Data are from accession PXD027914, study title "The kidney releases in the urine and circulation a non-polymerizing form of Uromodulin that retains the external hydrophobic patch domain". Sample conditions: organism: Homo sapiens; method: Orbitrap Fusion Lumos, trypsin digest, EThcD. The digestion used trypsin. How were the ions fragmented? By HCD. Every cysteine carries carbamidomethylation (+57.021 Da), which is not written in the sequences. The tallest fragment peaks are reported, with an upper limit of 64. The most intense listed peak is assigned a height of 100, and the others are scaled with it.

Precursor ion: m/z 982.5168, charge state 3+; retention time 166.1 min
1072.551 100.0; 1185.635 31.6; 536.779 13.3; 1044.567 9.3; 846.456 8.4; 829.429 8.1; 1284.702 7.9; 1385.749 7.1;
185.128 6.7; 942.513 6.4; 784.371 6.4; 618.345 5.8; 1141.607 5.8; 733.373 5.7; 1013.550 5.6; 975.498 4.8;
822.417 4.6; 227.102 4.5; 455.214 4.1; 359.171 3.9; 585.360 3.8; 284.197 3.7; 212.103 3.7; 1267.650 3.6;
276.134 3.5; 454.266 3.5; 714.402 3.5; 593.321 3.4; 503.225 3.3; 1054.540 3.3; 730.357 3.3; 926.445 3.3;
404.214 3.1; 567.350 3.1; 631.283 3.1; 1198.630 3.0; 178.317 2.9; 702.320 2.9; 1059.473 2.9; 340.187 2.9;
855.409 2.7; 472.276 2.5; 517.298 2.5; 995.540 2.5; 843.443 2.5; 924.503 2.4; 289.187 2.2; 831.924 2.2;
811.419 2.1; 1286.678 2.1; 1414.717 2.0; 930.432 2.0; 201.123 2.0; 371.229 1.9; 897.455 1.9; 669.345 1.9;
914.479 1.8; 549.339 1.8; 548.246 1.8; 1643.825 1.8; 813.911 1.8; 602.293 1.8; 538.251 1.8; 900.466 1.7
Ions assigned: b2 (185.128); y2-NH3 (201.123); PE internal (227.102); FQ internal (276.134); b3 (284.197); y3 (289.187); IPE internal (340.187); b4 (371.229); y4 (404.214); b5-H2O (454.266); PEID internal (455.214); b5 (472.276); y5 (517.298); y10²⁺ (536.779); b6-H2O (567.350); b6 (585.360); y11²⁺ (593.321); y6 (618.345); PEIDTL internal (669.345); b7 (714.402); y7 (733.373); b8-H2O (811.419); b8 (829.429); y8 (846.456); b9-H2O (924.503); b9 (942.513); y9 (975.498); b10-H2O (995.540); b10 (1013.550); y10-H2O (1054.540); y10 (1072.551); b11 (1141.607); y11 (1185.635); b12 (1198.630); b13-H2O (1267.650); y12 (1284.702); y13 (1385.749); b14-H2O (1414.717); b16-H2O (1643.825)
Proposed sequence: LAVSTLEDLAQGSFQTVIPEIDTLDAAK [secure]
Intensity explained: 79%; Bonds covered: 22 of 27; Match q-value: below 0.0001; Residues the ladder does not order: L1-A2, S13-Q15, A26-K28